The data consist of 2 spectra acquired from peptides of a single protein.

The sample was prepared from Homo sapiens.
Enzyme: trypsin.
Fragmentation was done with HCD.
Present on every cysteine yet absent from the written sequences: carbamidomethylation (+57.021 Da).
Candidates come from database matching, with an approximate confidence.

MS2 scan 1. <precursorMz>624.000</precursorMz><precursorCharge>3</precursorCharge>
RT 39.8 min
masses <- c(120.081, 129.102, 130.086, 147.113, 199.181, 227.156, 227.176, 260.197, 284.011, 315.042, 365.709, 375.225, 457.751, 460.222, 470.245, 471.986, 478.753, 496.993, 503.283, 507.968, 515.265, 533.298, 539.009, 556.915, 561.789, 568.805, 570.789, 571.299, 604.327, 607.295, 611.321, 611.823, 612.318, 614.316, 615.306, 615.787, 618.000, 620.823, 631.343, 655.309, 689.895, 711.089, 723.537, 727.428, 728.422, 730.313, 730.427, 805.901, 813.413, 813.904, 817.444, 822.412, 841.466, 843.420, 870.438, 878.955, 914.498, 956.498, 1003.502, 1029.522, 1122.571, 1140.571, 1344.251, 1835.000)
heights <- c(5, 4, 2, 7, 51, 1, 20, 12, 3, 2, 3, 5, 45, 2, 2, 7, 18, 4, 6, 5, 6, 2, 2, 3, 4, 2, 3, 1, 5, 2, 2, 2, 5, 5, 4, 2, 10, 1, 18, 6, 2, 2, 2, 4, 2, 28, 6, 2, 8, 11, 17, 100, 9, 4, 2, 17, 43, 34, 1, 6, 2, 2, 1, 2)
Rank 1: LIGRTWNDPSVQQDIK, 0.99
Peak labels: y1-H2O (129.102), y1-NH3 (130.086), y1 (147.113), a2 (199.181), b2 (227.176), y2 (260.197), y6²⁺ (365.709), y3 (375.225), y8²⁺ (457.751), b8²⁺ (478.753), y4 (503.283), y9²⁺ (515.265), b10-H2O²⁺ (561.789), b10²⁺ (570.789), b11-H2O²⁺ (611.321), b11-H2O²⁺ isotope (611.823), y5-NH3 (614.316), prec-H2O³⁺ (618.000), y5 (631.343), internal PSVQQD (655.309), b6 (727.428), b14²⁺ (805.901), y14-H2O²⁺ (813.413), y14-NH3²⁺ (813.904), y7 (817.444), y14²⁺ (822.412), b7 (841.466), y15-NH3²⁺ (870.438), y15²⁺ (878.955), y8 (914.498), b8 (956.498), y9 (1029.522), b10-H2O (1122.571), b10 (1140.571)

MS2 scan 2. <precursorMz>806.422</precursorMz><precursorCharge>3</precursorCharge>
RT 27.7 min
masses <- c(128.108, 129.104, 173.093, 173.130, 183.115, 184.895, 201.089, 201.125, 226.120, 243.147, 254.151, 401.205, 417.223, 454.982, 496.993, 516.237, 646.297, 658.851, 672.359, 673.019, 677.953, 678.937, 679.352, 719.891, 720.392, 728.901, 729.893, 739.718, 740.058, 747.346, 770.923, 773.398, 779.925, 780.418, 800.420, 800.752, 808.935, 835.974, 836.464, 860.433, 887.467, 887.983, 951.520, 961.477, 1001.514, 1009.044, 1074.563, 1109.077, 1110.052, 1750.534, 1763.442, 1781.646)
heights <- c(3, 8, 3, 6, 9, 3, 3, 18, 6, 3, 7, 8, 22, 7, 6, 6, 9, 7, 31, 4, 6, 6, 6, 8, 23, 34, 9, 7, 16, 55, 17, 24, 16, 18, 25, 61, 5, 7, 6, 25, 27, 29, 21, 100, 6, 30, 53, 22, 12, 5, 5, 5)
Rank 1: VTAEDKGTGNKNKITITNDQNR, 0.99
Peak labels: internal TA (173.093), a2 (173.130), b2-H2O (183.115), internal AE (201.089), b2 (201.125), internal NK (243.147), b3-H2O (254.151), b4 (401.205), y3 (417.223), b5 (516.237), y5 (646.297), y11²⁺ (658.851), b13²⁺ (672.359), b14-H2O²⁺ (719.891), b14-NH3²⁺ (720.392), b14²⁺ (728.901), y20³⁺ (739.718), y20³⁺ isotope (740.058), y6 (747.346), y13-H2O²⁺ (770.923), y21³⁺ (773.398), y13²⁺ (779.925), prec-H2O³⁺ (800.420), prec-NH3³⁺ (800.752), b16²⁺ (835.974), y7 (860.433), y16²⁺ (887.467), y17²⁺ (951.520), y8 (961.477), y18²⁺ (1009.044), y9 (1074.563), y20²⁺ (1109.077)

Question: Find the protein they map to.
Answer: Endoplasmic reticulum chaperone BiP (HSPA5, P11021).

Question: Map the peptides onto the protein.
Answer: LIGRTWNDPSVQQDIK (98-113), VTAEDKGTGNKNKITITNDQNR (511-532).

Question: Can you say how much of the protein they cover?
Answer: Together they cover 38 out of 654 residues (6%).